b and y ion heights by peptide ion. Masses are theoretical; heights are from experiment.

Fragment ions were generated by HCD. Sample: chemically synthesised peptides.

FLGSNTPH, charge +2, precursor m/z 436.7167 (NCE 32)
```text
253.130 ... 100 <y2>
612.274 ... 60 <y6>
156.077 ... 21 <y1>
725.358 ... 12 <y7>
261.160 ... 9 <b2>
354.177 ... 6 <y3>
555.252 ... 6 <y5>
468.220 ... 3 <y4>
318.181 ... 1 <b3>
363.182 ... 1 <y7^2>
```

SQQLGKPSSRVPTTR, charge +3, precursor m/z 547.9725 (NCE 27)
```text
713.910 ... 100 <y13^2>
593.339 ... 79 <y11^2>
649.881 ... 60 <y12^2>
216.098 ... 29 <b2>
500.780 ... 26 <y9^2>
344.156 ... 18 <b3>
457.241 ... 7 <b4>
564.828 ... 6 <y10^2>
175.119 ... 3 <y1>
584.825 ... 3 <b11^2>
474.267 ... 2 <y4>
535.291 ... 2 <b10^2>
734.399 ... 2 <b14^2>
514.262 ... 1 <b5>
642.357 ... 1 <b6>
```

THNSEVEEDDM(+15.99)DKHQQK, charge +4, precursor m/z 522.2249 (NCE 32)
```text
569.231 ... 100 <b5>
709.796 ... 47 <y11^2>
239.114 ... 43 <b2>
645.275 ... 40 <y10^2>
668.300 ... 29 <b6>
580.754 ... 25 <y9^2>
440.189 ... 23 <b4>
523.240 ... 21 <y8^2>
353.157 ... 17 <b3>
285.119 ... 12 <b5^2>
540.289 ... 11 <y4>
465.727 ... 10 <y7^2>
275.171 ... 8 <y2>
759.330 ... 7 <y12^2>
```

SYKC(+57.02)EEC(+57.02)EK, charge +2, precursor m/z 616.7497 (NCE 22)
```text
491.702 ... 100 <y7^2>
854.302 ... 57 <y6>
982.397 ... 26 <y7>
436.186 ... 14 <y3>
694.271 ... 14 <y5>
251.103 ... 11 <b2>
573.234 ... 11 <y8^2>
147.113 ... 10 <y1>
539.228 ... 9 <b4>
797.313 ... 9 <b6>
1086.387 ... 9 <b8>
668.271 ... 8 <b5>
379.198 ... 7 <b3>
565.229 ... 7 <y4>
276.155 ... 2 <y2>
```

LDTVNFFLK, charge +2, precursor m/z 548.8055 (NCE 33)
```text
668.377 ... 100 <y5>
229.118 ... 96 <b2>
868.493 ... 96 <y7>
147.113 ... 85 <y1>
983.520 ... 83 <y8>
767.445 ... 44 <y6>
260.197 ... 38 <y2>
330.166 ... 26 <b3>
407.265 ... 26 <y3>
```

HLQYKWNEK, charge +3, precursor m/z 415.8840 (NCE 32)
```text
251.150 ... 100 <b2>
576.278 ... 57 <y4>
379.209 ... 46 <b3>
390.198 ... 38 <y3>
147.113 ... 31 <y1>
542.272 ... 28 <b4>
276.155 ... 21 <y2>
704.373 ... 9 <y5>
428.727 ... 7 <b6^2>
867.436 ... 7 <y6>
485.748 ... 6 <b7^2>
554.793 ... 6 <y8^2>
670.367 ... 6 <b5>
550.270 ... 4 <b8^2>
352.690 ... 3 <y5^2>
434.222 ... 3 <y6^2>
335.687 ... 2 <b5^2>
498.251 ... 2 <y7^2>
```

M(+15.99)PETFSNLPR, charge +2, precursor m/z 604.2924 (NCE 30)
```text
834.447 ... 100 <y7>
586.331 ... 73 <y5>
733.399 ... 65 <y6>
963.489 ... 57 <y8>
272.172 ... 47 <y2>
530.775 ... 43 <y9^2>
1060.542 ... 41 <y9>
245.095 ... 31 <b2>
374.138 ... 25 <b3>
499.299 ... 20 <y4>
175.119 ... 17 <y1>
385.256 ... 11 <y3>
475.186 ... 5 <b4>
```

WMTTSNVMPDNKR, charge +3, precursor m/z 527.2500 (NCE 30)
```text
629.337 ... 100 <y5>
760.377 ... 29 <y6>
631.812 ... 21 <y11^2>
315.172 ... 17 <y5^2>
697.332 ... 14 <y12^2>
581.288 ... 10 <y10^2>
175.119 ... 9 <y1>
417.257 ... 9 <y3>
530.764 ... 6 <y9^2>
1060.520 ... 6 <y9>
380.692 ... 5 <y6^2>
820.366 ... 5 <b7>
859.445 ... 5 <y7>
318.127 ... 4 <b2>
721.297 ... 4 <b6>
487.248 ... 3 <y8^2>
532.284 ... 3 <y4>
973.488 ... 3 <y8>
```

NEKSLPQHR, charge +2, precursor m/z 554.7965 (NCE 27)
```text
537.289 ... 100 <y4>
737.405 ... 76 <y6>
433.254 ... 49 <y7^2>
244.093 ... 32 <b2>
865.500 ... 24 <y7>
650.373 ... 22 <y5>
572.304 ... 17 <b5>
497.775 ... 15 <y8^2>
175.119 ... 12 <y1>
459.220 ... 12 <b4>
934.474 ... 7 <b8>
312.178 ... 5 <y2>
372.188 ... 5 <b3>
440.236 ... 2 <y3>
```

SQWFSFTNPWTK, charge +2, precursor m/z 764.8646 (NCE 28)
```text
216.098 ... 100 <b2>
980.484 ... 92 <y8>
1127.552 ... 65 <y9>
1313.631 ... 57 <y10>
531.293 ... 48 <y4>
402.177 ... 36 <b3>
893.452 ... 28 <y7>
746.383 ... 26 <y6>
147.113 ... 14 <y1>
645.336 ... 14 <y5>
248.160 ... 9 <y2>
549.246 ... 8 <b4>
657.319 ... 5 <y10^2>
636.278 ... 4 <b5>
434.240 ... 3 <y3>
783.346 ... 3 <b6>
```

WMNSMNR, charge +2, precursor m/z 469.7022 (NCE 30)
```text
621.277 ... 100 <y5>
752.318 ... 69 <y6>
507.234 ... 22 <y4>
175.119 ... 8 <y1>
318.127 ... 6 <b2>
420.202 ... 6 <y3>
289.162 ... 5 <y2>
```